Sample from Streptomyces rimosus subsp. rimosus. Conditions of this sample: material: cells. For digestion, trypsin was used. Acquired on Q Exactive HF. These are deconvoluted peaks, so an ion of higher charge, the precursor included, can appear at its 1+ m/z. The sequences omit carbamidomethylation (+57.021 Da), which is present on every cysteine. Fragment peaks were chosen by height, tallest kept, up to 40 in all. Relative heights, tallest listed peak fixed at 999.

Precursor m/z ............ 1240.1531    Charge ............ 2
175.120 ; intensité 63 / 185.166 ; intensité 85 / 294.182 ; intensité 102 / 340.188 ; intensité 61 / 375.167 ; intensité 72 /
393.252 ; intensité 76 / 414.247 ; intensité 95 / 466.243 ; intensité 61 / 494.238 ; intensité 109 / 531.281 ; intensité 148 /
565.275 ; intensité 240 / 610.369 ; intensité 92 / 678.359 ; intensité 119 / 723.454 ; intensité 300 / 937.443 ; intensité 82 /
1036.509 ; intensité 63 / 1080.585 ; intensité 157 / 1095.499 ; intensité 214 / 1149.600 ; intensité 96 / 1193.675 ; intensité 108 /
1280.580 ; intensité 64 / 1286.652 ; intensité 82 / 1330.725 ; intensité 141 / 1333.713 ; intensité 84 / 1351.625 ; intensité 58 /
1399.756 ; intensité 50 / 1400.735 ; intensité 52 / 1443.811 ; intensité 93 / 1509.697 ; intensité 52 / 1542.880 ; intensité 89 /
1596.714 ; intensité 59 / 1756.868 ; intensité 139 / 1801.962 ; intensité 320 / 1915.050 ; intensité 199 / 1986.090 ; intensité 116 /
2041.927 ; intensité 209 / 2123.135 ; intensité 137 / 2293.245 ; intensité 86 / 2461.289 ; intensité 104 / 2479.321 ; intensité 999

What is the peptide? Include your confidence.
ADVAHAIGSDVLHLGQGDLPVPAAR
Match probability: 99%

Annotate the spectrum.
precursor at 2479.321, y18 at 1801.962, y7 at 723.454, b6 at 565.275, y19 at 1915.050, y11 at 1080.585, y13 at 1330.725, b18 at 1756.868, y21 at 2123.135, b7 at 678.359, y20 at 1986.090, b5 at 494.238, y12 at 1193.675, internal-PVP at 294.182, b12 at 1149.600, y4 at 414.247, y14 at 1443.811, y6 at 610.369, y15 at 1542.880, y23 at 2293.245, b13 at 1286.652, b10 at 937.443, y1 at 175.120, b11 at 1036.509, a5 at 466.243

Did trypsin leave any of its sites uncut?
No.

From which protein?
Thiamine-phosphate synthase (thiE, A0ABY3Z992), residues 77 to 101.